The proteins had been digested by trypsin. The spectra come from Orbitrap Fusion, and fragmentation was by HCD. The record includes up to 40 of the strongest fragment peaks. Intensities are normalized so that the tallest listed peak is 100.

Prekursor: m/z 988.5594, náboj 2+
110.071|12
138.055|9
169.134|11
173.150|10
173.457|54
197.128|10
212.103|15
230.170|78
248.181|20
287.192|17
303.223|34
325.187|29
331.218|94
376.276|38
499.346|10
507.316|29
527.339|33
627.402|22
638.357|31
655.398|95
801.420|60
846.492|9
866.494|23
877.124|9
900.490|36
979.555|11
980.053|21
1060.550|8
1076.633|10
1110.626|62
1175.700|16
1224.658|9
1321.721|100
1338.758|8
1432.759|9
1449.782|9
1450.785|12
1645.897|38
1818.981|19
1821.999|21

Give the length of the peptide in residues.
13 amino acid residues.

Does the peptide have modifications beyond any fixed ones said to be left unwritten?
Yes, it carries a TMT 6/10/11-plex tag on the N-terminus and a TMT 6/10/11-plex tag on K13.

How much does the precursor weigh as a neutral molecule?
Taking the proton mass 1.00728 off the m/z and then multiplying by 2 gives 1975.104 Da.

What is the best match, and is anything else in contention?
[TMT6plex]-TPVQPNPIVYMMK[TMT6plex] (99%)

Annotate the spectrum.
169.134: internal PV-CO; 197.128: internal PV; 212.103: internal PN; 230.170: tag ion; 303.223: a1; 325.187: internal PVQ; 331.218: b1; 376.276: y1; 499.346: a3; 507.316: y2; 527.339: b3; 627.402: a4; 638.357: y3; 655.398: b4; 801.420: y4; 866.494: b6; 900.490: y5; 979.555: p-H2O 2+; 980.053: p-NH3 2+; 1076.633: b8; 1110.626: y7; 1175.700: b9; 1224.658: y8; 1321.721: y9; 1338.758: b10; 1432.759: y10-NH3; 1449.782: y10; 1450.785: y10 M+1; 1645.897: y12

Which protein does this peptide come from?
NADH dehydrogenase [ubiquinone] 1 beta subcomplex subunit 10 (NDUFB10, O96000), residues 17 to 29.

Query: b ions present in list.
b1, b3, b4, b6, b8, b9 and b10.

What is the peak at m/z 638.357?
m/z 638.357 is y3: the last 3 residues (MMK), charge 1+.

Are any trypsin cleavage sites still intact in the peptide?
No.